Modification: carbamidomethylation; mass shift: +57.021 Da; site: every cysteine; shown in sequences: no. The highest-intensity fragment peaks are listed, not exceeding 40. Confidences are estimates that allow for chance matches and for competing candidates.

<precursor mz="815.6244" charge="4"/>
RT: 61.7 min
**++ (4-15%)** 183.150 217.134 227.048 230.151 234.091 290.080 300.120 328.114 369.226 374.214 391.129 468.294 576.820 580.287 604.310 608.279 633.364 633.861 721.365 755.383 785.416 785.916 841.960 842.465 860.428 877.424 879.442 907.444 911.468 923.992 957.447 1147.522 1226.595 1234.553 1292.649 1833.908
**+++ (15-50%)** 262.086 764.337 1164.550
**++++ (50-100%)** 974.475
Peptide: TCEEPASSGAHIWPDDITKW(kyn)PICTEQAR - 40%
What each peak is:
- internal TK, 230.151
- a(2), 234.091
- b(2), 262.086
- internal CE, 290.080
- internal PDD, 328.114
- y(3), 374.214
- b(3), 391.129
- y(5), 604.310
- y(6), 764.337
- y(7), 877.424
- y(8)-NH3, 957.447
- y(8), 974.475
- y(9)-NH3, 1147.522
- y(9), 1164.550
- y(10), 1292.649

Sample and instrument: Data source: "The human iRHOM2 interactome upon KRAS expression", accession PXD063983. Sample organism: Homo sapiens. The study asks which proteins bind the ADAM17 cofactor iRhom2 when oncogenic KRAS signalling is active. HA-tagged iRhom2, or empty vector as a bait control, was pulled down with anti-HA beads from HEK293T cells co-expressing GFP or KRAS G12V, in three independent experiments. Sample conditions: material: cells (anti-HA immunoprecipitate); genotype: HA-iRhom2 wild type; treatment: KRAS G12V expression; medium: DMEM high glucose with 10% FBS; extract: anti-HA pull-down, on-bead tryptic digest. Proteolytic enzyme: trypsin. Fragmentation by HCD; spectra measured on Q Exactive.